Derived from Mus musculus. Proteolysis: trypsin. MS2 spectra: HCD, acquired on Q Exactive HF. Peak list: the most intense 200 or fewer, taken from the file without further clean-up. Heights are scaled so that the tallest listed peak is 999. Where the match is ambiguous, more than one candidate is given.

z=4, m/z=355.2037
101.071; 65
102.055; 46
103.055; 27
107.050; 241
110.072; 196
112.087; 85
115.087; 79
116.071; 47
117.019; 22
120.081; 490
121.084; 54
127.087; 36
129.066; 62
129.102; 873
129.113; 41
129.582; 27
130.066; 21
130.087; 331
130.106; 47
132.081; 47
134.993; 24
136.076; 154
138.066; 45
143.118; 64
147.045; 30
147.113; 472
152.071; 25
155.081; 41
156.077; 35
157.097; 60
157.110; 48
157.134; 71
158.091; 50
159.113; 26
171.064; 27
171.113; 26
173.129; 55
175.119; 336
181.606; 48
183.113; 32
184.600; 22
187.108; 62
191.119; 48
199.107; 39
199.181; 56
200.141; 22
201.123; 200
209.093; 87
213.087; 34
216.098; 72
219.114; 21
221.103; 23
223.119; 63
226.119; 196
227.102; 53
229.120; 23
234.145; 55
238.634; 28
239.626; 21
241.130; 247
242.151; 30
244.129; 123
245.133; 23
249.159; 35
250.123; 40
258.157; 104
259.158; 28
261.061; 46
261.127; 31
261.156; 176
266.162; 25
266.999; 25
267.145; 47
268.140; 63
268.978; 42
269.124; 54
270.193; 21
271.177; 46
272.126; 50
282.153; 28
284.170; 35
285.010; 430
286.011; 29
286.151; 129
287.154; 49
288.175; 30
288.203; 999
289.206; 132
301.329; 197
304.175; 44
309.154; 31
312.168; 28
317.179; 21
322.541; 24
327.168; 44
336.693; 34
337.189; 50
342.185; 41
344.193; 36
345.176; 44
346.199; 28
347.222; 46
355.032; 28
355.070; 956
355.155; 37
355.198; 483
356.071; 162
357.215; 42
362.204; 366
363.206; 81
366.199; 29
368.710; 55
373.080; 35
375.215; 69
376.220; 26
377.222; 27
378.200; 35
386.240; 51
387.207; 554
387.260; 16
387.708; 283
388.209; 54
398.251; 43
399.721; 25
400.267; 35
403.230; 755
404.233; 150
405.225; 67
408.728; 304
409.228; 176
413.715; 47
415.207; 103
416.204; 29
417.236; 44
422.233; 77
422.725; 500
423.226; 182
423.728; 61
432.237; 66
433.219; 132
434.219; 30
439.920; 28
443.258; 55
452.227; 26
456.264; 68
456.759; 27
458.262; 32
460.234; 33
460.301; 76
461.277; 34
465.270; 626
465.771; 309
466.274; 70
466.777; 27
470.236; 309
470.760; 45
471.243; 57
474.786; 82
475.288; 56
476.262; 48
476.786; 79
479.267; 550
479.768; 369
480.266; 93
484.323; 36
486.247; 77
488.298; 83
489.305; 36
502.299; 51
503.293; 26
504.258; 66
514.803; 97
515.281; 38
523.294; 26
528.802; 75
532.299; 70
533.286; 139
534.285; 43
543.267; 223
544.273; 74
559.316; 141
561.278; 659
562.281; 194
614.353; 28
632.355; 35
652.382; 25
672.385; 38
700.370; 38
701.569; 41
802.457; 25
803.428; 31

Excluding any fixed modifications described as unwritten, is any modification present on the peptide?
No reportable modification.

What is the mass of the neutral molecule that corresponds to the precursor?
1416.786 Da, which is the difference m/z − 1.00728 multiplied by 4.

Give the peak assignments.
147.113 y1+, 261.156 y2+, 362.204 y3+, 181.606 y3++, 461.277 y4+, 474.786 y8++, 532.299 y9++, 258.157 b2+, 129.582 b2++, 470.236 b4+, 309.154 b5++, 387.207 b6++, 422.725 b7++, 282.153 b7+++, 479.267 b8++, 528.802 b9++, 129.102 y1-H2O+, 130.087 y1-NH3+, 244.129 y2-NH3+, 344.193 y3-H2O+, 345.176 y3-NH3+, 443.258 y4-H2O+, 523.294 y9-H2O++, 241.130 b2-NH3+, 452.227 b4-H2O+, 378.200 b6-H2O++, 375.215 int. FRA, 488.298 int. FRAL, 112.087 immonium R-NH3, 120.081 immonium F, 129.113 immonium R, 121.084 immonium F isotope, 245.133 y2-NH3+ isotope, 259.158 b2+ isotope, 363.206 y3+ isotope, 376.220 int. FRA isotope, 387.708 b6++ isotope, 388.209 b6++ 2nd isotope, 423.226 b7++ isotope, 423.728 b7++ 2nd isotope, 471.243 b4+ isotope, 475.288 y8++ isotope, 479.768 b8++ isotope, 480.266 b8++ 2nd isotope, 489.305 int. FRAL isotope

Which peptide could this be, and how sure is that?
TRPDFRALVTNK (0.99)

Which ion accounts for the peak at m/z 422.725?
m/z 422.725 is identified as b7++, representing the first 7 residues (TRPDFRA), charge 2+.

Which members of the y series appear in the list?
y1, y2, y3, y4, y8 and y9.

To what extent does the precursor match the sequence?
m/z calculated: 355.2032. Resulting error: +1.4 ppm.